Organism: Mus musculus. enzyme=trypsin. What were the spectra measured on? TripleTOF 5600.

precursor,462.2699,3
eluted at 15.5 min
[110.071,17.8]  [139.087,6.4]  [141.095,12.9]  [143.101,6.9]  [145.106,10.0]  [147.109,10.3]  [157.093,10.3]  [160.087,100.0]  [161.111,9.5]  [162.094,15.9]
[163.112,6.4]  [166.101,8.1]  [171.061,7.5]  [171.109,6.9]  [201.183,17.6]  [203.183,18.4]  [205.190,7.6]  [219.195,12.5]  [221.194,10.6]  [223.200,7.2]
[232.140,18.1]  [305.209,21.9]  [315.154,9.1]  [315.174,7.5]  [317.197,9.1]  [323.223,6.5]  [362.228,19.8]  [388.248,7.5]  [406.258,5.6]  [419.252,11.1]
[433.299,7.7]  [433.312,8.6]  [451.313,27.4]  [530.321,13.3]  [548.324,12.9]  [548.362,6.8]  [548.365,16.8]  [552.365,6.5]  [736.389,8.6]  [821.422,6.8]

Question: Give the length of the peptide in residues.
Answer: 8 residues long.

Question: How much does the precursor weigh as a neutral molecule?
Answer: From (m/z − 1.00728) × 3 we get 1383.788 Da.

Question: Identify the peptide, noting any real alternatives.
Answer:
1) [+304.2054]-GVSMGTPK[+304.2054] [confident]

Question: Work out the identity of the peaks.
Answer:
  305.209 intact tag
  362.228 b1
  433.312 a2
  451.313 y1
  530.321 b3-H2O
  548.324 b3
  548.365 y2
  736.389 b5

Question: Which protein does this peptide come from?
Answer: Cation-independent mannose-6-phosphate receptor (Igf2r, Q07113), residues 1762 to 1769.

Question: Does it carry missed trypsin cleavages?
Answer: The peptide contains none.